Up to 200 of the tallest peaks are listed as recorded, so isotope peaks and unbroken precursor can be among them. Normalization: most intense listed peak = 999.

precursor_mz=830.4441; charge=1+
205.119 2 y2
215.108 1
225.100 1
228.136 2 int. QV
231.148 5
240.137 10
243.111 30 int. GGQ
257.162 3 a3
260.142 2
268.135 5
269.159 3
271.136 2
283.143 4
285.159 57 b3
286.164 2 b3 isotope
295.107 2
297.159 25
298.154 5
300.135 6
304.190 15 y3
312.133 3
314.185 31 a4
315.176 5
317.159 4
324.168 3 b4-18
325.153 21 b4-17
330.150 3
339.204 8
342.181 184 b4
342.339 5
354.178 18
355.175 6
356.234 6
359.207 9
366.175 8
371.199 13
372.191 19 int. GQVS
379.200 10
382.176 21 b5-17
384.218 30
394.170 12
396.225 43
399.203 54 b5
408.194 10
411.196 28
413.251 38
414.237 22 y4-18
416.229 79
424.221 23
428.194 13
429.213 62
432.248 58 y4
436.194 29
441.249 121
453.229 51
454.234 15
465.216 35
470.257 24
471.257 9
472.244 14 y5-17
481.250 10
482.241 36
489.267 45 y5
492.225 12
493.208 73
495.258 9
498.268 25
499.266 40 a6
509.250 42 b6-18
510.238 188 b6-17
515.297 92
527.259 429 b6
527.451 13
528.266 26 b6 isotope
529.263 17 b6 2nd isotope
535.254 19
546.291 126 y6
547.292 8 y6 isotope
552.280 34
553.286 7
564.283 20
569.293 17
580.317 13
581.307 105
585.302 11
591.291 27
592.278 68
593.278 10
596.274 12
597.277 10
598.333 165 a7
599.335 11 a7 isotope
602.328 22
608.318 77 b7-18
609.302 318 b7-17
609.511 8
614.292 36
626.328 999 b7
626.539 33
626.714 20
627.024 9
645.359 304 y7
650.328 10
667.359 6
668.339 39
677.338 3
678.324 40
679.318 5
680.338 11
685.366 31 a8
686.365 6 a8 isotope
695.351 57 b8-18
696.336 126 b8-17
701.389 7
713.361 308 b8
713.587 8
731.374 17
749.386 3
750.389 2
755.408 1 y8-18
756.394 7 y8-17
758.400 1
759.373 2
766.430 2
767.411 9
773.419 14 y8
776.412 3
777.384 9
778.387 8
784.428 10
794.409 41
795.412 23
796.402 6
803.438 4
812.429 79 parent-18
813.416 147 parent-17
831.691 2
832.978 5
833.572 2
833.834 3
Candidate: GQVGGQVSV
How sure: very high
Mods: none
Matched intensity: 69%
Bonds covered: 8 of 8
Source protein: Keratin, type I cytoskeletal 19 (KRT19, P08727)
Organism: Homo sapiens

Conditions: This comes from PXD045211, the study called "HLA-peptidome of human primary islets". This one is from Homo sapiens. Islets lysed by bead beating in IGEPAL buffer; HLA-I complexes immunoprecipitated with W6/32 beads, peptides acid-eluted, 5 kDa filtered, C18 cleaned; nanoElute Aurora C18 60 min gradient on timsTOF SCP, DDA-PASEF. The sample: material: pancreatic islets; clinical group: non-diabetic donor; treatment: none (untreated); extract: HLA class I-bound peptides (W6/32 immunoprecipitation). The workflow contained no protease digestion step. MS used: timsTOF SCP.